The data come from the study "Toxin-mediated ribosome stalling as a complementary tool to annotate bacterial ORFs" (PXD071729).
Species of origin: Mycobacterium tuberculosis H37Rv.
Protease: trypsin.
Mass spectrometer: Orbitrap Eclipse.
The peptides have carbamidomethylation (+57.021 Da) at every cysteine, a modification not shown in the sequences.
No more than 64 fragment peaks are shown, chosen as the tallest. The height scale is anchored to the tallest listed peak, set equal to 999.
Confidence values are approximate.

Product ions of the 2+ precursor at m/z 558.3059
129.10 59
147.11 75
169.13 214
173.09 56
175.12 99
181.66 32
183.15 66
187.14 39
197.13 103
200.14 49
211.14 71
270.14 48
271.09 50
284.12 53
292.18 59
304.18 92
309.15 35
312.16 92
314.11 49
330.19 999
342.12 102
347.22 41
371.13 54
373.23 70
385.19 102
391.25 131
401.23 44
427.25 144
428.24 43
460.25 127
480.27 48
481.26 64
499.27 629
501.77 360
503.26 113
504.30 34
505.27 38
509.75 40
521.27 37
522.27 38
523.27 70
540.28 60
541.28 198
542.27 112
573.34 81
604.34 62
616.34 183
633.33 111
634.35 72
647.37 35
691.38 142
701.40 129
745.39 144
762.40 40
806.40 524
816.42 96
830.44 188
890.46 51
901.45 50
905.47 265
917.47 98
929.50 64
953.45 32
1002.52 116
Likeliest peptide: IPVDSTAVASR [near certain, 99%]
Modified residues: none
Calculated mass: 1114.5982 Da
Error: -0.9 ppm
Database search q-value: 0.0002
Source protein: Lipoprotein LpqB (lpqB, P9WK37)
Species: Mycobacterium tuberculosis
Peak identities:
mz,ion
175.12,y1
183.15,a2
211.14,b2
312.16,PVD internal
501.77,y10++
604.34,y6
691.38,y7
806.40,y8
905.47,y9
1002.52,y10
Probably co-isolated: STVEQLSPTR/2 at m/z 559.30, with y4 460.25, y5 573.34, y6 701.40, y7 830.44, y8 929.50